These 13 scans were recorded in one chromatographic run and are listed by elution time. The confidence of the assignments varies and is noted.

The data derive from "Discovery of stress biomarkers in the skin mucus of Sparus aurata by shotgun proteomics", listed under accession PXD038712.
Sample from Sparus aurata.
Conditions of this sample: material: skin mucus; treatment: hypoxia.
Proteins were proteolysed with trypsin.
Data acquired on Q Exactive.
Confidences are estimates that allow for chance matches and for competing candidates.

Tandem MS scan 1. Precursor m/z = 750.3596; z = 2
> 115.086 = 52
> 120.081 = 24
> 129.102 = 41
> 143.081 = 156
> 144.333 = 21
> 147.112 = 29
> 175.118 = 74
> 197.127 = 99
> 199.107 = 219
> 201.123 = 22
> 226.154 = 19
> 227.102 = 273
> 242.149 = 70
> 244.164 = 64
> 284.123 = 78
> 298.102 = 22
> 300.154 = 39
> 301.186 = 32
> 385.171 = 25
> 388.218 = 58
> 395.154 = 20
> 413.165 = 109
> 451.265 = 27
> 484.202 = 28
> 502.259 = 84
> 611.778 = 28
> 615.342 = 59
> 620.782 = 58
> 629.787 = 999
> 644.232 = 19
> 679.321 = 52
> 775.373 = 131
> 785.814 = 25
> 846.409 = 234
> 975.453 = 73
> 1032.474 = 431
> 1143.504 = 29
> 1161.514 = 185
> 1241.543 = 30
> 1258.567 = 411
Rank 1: no confident match

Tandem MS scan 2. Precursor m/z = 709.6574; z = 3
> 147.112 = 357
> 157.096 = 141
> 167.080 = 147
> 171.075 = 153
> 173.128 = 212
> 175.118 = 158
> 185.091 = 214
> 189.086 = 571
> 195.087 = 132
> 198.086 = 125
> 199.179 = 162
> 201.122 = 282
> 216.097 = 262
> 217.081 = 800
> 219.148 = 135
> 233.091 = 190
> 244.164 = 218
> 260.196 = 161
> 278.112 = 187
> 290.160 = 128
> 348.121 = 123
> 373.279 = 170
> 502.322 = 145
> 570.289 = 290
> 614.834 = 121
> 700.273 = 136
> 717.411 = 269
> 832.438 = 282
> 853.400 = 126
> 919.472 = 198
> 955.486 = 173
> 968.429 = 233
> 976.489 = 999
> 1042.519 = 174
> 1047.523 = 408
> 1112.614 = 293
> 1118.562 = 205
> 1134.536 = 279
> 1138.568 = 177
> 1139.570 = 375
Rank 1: no reliable match

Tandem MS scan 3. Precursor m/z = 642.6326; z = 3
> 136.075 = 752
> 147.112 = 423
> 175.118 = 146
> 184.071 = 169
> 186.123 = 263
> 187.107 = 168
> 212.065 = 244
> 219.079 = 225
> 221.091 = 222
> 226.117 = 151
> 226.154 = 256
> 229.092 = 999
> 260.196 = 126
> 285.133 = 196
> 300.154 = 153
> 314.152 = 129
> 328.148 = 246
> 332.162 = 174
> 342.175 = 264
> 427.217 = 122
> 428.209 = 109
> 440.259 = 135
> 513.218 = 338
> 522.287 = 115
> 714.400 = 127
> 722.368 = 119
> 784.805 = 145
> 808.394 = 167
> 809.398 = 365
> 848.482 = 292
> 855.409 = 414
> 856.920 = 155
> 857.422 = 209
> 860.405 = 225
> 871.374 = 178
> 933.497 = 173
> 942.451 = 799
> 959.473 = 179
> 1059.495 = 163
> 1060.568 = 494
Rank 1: no confident match

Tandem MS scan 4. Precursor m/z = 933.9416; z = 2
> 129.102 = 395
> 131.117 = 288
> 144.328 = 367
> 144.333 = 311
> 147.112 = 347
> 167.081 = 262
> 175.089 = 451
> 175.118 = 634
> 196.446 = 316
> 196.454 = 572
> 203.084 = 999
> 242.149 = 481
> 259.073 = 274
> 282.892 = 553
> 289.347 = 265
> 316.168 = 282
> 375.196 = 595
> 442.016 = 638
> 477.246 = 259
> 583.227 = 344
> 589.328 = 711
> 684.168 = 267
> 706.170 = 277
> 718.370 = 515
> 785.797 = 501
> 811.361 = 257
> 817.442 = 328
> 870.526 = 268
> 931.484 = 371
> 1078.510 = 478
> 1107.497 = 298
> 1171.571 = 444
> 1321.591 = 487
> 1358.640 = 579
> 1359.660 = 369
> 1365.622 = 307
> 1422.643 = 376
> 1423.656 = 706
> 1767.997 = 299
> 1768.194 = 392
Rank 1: not identified

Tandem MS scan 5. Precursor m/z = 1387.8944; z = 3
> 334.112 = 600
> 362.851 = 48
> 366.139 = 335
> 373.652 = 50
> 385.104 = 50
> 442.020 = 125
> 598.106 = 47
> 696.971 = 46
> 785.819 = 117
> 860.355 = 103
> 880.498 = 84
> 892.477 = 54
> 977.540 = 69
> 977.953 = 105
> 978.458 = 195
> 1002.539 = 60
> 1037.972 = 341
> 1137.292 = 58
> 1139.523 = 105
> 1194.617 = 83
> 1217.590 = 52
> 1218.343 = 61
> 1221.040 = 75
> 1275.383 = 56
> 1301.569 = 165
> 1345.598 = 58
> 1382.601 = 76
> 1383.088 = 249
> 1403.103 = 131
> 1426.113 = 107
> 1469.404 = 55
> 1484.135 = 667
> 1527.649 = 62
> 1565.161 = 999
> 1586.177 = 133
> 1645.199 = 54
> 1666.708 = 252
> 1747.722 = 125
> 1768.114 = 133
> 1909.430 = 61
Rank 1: unknown

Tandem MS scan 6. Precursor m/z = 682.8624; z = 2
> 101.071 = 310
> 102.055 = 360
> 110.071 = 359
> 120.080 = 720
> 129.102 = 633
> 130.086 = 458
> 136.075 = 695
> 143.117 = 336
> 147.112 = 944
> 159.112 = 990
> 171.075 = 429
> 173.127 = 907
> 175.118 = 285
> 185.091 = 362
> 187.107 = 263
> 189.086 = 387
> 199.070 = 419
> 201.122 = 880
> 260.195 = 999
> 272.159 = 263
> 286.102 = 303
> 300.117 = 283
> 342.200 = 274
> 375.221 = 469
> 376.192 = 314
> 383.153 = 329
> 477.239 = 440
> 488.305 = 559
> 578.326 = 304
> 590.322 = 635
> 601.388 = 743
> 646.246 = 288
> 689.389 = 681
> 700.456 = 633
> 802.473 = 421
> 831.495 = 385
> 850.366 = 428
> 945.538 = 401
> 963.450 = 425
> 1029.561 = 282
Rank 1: ESTTNMVILDIK via the M+1 peak
P(correct): 90%
Modifications: none
Order not fixed by the main ion series: E1-T4
Interpreted peaks: a1 = 102.055, y1-H2O = 129.102, y1-NH3 = 130.086, y1 = 147.112, a2 = 189.086, b2-H2O = 199.070, y2 = 260.195, b3-H2O = 300.117, int ILD = 342.200, y3 = 375.221, y4 = 488.305, y5 = 601.388, b6-H2O = 646.246, y6 = 700.456, y7 = 831.495, y8 = 945.538, y9-NH3 = 1029.561

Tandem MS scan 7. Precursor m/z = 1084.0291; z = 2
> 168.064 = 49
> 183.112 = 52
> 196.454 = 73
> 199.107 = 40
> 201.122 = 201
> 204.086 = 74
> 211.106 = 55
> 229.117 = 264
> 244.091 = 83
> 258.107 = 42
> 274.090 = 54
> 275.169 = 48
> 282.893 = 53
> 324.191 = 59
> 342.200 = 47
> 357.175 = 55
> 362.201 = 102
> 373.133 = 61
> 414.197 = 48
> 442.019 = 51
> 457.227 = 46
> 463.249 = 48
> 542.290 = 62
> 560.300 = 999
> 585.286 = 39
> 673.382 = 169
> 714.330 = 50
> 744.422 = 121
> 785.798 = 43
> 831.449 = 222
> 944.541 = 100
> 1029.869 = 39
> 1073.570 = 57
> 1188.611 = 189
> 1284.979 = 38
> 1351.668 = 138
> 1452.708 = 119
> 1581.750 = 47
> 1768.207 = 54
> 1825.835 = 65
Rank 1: EVIDQETYDEISALPTSQK via the M+1 peak
P(correct): 90%
Modifications: none
Order not fixed by the main ion series: E1-V2, Q18-K19
Interpreted peaks: int PT = 199.107, a2 = 201.122, b2-H2O = 211.106, b2 = 229.117, int DQ = 244.091, int QE = 258.107, y2 = 275.169, b3-H2O = 324.191, b3 = 342.200, int IDQ = 357.175, y3 = 362.201, int DQE = 373.133, int PTSQ = 414.197, b4 = 457.227, y4 = 463.249, y5-H2O = 542.290, y5 = 560.300, b5 = 585.286, y6 = 673.382, b6 = 714.330, y7 = 744.422, y8 = 831.449, y9 = 944.541, y10 = 1073.570, y11 = 1188.611, y12 = 1351.668, y13 = 1452.708, y14 = 1581.750

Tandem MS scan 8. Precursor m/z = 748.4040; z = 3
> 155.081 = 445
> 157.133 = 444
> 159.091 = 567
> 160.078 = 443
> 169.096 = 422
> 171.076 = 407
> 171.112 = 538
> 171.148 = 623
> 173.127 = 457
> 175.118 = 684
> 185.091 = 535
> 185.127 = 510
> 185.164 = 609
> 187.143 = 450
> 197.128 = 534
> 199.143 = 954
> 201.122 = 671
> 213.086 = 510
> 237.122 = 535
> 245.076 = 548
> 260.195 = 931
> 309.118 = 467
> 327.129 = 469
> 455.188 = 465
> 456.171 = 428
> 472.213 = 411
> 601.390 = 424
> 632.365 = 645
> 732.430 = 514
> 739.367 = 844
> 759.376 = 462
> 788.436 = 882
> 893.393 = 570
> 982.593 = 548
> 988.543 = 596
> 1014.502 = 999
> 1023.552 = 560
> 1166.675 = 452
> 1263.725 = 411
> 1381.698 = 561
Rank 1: GSNNVPVPTGGPPSPGVLLEQVK
P(correct): 60%
Interpreted peaks: b5-NH3 = 455.188, b5 = 472.213, y12++ = 632.365, y16++ = 788.436, y9 = 982.593, y11 = 1166.675, y12 = 1263.725

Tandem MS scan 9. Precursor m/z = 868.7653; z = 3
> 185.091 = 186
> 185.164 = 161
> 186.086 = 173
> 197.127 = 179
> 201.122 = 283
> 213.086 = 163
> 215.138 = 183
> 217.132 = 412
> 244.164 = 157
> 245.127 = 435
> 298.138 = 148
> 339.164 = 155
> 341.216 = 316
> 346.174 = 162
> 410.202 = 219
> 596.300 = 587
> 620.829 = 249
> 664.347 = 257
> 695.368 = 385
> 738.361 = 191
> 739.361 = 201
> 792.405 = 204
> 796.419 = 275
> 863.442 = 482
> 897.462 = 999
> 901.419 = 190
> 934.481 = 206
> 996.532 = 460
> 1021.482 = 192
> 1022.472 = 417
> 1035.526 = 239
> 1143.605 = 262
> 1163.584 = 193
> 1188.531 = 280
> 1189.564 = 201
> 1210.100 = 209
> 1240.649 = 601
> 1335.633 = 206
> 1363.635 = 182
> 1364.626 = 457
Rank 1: none found

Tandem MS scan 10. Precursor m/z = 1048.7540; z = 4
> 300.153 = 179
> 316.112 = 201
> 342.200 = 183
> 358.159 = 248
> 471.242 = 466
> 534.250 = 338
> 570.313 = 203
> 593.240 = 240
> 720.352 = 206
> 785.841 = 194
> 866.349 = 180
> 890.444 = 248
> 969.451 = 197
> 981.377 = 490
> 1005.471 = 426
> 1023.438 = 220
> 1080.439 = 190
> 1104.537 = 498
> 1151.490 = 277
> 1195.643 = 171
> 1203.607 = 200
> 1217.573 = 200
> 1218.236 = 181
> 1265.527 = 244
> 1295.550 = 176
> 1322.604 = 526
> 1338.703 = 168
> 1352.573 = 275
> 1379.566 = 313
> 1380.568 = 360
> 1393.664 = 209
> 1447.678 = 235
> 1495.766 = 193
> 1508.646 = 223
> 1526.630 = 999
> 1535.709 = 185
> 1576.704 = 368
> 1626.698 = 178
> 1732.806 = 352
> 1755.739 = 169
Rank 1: unassigned

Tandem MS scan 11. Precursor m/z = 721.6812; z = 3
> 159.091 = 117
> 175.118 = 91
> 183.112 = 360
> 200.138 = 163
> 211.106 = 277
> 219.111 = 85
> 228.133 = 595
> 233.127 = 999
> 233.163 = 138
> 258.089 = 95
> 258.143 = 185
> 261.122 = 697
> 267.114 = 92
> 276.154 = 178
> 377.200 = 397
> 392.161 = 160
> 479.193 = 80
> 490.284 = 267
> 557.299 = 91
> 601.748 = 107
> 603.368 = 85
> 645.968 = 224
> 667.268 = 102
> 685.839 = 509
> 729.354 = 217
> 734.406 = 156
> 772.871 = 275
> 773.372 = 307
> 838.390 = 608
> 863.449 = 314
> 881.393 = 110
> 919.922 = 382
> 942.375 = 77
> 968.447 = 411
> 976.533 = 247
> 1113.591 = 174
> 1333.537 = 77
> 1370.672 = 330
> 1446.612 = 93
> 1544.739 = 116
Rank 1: no confident match

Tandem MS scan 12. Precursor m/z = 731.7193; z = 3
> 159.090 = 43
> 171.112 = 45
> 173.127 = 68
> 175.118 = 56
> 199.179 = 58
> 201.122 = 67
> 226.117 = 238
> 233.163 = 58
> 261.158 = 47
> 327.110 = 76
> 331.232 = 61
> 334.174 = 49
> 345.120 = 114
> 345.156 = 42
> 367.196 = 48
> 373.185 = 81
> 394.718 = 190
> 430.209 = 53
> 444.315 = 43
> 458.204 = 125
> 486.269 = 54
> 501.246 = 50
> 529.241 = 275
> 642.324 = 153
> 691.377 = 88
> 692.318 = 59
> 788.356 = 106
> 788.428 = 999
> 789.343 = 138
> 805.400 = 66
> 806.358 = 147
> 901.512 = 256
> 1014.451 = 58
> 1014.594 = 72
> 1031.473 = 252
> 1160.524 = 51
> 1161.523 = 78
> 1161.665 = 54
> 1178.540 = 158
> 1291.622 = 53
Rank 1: unknown

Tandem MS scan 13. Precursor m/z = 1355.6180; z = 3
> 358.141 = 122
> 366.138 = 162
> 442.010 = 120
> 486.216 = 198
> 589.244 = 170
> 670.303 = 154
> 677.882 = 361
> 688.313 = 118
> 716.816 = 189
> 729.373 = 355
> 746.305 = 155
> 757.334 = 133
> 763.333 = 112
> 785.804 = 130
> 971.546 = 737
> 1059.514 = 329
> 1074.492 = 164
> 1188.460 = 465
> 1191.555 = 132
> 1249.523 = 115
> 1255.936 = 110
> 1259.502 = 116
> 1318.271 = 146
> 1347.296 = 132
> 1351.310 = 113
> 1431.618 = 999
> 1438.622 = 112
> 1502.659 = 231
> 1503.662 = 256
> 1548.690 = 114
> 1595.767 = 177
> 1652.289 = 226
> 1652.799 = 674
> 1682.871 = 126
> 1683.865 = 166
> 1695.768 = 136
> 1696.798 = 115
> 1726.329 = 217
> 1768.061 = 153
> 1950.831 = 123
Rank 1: none found